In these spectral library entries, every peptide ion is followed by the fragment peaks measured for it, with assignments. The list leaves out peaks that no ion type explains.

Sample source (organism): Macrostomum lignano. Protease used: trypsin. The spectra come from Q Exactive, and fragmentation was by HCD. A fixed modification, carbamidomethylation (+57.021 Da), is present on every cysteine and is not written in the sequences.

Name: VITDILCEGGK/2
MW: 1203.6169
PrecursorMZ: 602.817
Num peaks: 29
102.055 23 E immonium
129.102 204 y1-18
130.086 25 y1-17
133.043 57 C(cam) immonium
147.113 90 y1
185.165 999 a2
187.144 161 int. IT-28
197.128 69 int. IT-18
199.180 54 int. IL-28
213.160 329 b2
215.140 75 int. IT
217.082 112 int. TD
227.175 35 int. IL
261.156 150 y3
274.121 24 int. LC
290.080 30 int. CE
312.155 65 int. ITD-18
314.207 23 b3
330.165 137 int. ITD
347.101 21 int. CEG
372.190 59 y4-18
390.199 122 y4
429.234 29 b4
443.249 25 int. ITDI
550.230 247 y5
663.316 230 y6
776.400 122 y7
891.420 73 y8
992.473 388 y9
Probability: 0.99

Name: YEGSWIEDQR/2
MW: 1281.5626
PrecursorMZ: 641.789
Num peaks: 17
101.072 151 Q immonium
102.056 53 E immonium
136.076 999 Y immonium
159.092 130 W immonium
175.119 173 y1
265.119 581 a2
286.151 42 y2-17
293.113 241 b2
303.178 554 y2
350.136 77 b3
418.205 66 y3
547.248 192 y4
660.332 222 y5
846.412 144 y6
933.443 63 y7
990.466 426 y8
1119.511 90 y9
Probability: 0.99